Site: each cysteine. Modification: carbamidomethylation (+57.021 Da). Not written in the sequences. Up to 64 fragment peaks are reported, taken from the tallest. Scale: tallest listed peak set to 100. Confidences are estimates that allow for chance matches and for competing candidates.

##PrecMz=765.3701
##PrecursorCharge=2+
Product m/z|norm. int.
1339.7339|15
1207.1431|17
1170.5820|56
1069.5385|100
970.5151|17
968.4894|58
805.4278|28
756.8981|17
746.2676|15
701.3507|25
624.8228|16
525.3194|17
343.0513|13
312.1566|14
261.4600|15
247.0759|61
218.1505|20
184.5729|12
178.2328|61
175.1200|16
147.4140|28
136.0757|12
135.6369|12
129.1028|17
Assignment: MDITTYCSNIIAK
Confidence: 99%
Modifications: only the fixed ones
Chemical formula: C65H108N16O22S2
Error: -0.6 ppm
Explained intensity: 53%
From protein: Golgi apparatus protein 1 isoform X2 (LOC113501494, A0A7E5WCL9)
Residues: 860-872
Observed mass: 1528.726 Da
Residues the ladder does not order: M1-D2, C7-I11, A12-K13
Peak identities: 218.1505 y2 | 805.4278 y7 | 968.4894 y8 | 1069.5385 y9 | 1170.5820 y10 | 247.0759 b2 | 129.1028 y1-H2O | 136.0757 Y immonium

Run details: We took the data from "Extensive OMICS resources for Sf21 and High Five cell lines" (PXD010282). Species in the dataset: Spodoptera frugiperda and Trichoplusia ni. Digested with trypsin. Note that fragments of known charge are reported as if singly charged.